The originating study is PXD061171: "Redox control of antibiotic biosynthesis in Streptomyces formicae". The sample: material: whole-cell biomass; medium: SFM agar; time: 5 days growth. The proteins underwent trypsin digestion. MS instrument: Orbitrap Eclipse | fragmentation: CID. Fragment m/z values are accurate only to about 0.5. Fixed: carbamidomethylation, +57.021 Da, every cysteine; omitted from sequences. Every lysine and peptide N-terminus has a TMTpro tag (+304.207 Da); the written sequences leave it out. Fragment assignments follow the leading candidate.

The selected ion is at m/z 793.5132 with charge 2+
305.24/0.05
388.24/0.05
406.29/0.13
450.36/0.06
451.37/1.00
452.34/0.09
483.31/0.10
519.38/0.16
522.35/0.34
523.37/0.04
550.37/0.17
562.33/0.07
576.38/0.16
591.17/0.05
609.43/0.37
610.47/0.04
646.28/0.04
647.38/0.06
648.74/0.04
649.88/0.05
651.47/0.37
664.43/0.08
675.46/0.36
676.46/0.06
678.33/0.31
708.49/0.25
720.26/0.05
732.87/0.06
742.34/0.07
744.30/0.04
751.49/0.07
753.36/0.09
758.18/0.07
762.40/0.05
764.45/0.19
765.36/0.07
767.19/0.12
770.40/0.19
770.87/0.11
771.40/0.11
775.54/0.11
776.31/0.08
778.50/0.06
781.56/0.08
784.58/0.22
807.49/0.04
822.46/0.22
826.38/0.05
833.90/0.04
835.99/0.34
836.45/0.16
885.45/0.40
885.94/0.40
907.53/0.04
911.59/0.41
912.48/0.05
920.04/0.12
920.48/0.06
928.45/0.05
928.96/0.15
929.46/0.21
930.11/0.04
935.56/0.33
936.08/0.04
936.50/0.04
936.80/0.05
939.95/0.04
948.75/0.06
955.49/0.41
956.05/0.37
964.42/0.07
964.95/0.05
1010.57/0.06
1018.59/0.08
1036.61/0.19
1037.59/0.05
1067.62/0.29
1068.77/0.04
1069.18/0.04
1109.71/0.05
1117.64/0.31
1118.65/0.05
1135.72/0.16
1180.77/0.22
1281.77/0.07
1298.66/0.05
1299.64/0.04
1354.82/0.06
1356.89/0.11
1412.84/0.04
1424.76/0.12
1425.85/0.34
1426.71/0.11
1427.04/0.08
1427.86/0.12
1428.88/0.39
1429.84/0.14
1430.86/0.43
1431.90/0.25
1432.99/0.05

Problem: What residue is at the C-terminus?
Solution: Lysine, symbol K.

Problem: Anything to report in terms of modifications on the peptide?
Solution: No modifications to list.

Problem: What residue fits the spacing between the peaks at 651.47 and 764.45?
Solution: Here the gap is 112.98, a match for leucine or isoleucine (L/I) with its residue mass of 113.08.

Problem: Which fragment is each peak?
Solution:
b1 406.29
y1 451.37
y1 13C 452.34
b2 519.38
y2 550.37
b3 576.38
y3 651.47
b4 675.46
b4 13C 676.46
y4 764.45
y4 13C 765.36
precursor-H2O++ 784.58
b5 822.46
y5 911.59
y5 13C 912.48
b6 935.56
y6 1010.57
b7-H2O 1018.59
b7 1036.61
b7 13C 1037.59
y7 1067.62
y7 13C 1068.77
b8-H2O 1117.64
b8-H2O 13C 1118.65
b8 1135.72
y8 1180.77

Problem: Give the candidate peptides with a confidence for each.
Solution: TLGVFLTVK (confidence 0.99)

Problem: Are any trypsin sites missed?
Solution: Missed cleavages: none.